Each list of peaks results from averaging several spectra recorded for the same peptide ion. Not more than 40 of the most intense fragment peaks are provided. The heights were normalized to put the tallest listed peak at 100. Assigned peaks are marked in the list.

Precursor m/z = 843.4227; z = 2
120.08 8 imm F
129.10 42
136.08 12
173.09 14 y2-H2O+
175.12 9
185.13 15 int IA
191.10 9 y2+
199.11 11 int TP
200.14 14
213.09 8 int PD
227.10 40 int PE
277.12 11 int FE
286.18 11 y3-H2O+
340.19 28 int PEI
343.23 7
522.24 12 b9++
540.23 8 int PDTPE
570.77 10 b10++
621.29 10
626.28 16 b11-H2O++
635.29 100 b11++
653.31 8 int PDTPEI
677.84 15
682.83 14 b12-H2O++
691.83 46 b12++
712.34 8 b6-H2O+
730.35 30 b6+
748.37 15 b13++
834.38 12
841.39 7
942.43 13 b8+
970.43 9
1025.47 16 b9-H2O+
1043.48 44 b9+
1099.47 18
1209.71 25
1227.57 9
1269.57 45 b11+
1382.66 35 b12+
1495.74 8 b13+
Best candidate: KHFESTPDTPEIIAT
Confidence: confident
Formula: C75H116N18O26
Explained intensity: 76%
Bond coverage: 7 of 14
Protein match: Aerobic respiration control protein ArcA (arcA, P0A9Q1)
Position in protein: 210-224
Species: Escherichia coli

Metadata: Sampled organism(s): Escherichia coli. Precursors were fragmented using HCD.